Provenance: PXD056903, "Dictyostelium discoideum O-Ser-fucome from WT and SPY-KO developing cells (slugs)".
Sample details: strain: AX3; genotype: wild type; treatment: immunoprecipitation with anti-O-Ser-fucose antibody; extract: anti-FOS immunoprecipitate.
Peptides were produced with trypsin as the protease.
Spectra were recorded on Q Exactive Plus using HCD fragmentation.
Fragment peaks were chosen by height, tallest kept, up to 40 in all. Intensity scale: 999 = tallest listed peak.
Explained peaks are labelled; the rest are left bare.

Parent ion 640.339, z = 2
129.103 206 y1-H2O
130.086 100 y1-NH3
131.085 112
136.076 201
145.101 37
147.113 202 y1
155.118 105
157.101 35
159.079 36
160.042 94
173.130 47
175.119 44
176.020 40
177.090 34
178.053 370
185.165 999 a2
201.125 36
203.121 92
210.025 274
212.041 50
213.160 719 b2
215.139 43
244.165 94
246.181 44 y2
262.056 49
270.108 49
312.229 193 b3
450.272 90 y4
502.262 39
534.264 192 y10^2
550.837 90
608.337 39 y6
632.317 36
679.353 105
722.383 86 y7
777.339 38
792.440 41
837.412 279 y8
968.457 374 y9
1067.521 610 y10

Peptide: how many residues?
Peptide length = 12 residues.

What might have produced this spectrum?
1) VIVMDNGTGFVK, very strong

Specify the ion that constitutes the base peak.
Ion: a2. m/z: 185.165. Corresponds to the first 2 residues (VI), charge 1+, minus CO.

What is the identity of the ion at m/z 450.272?
The ion y4 gives the peak at m/z 450.272; it corresponds to the last 4 residues (GFVK), charge 1+.

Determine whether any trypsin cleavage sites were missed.
Missed sites: 0.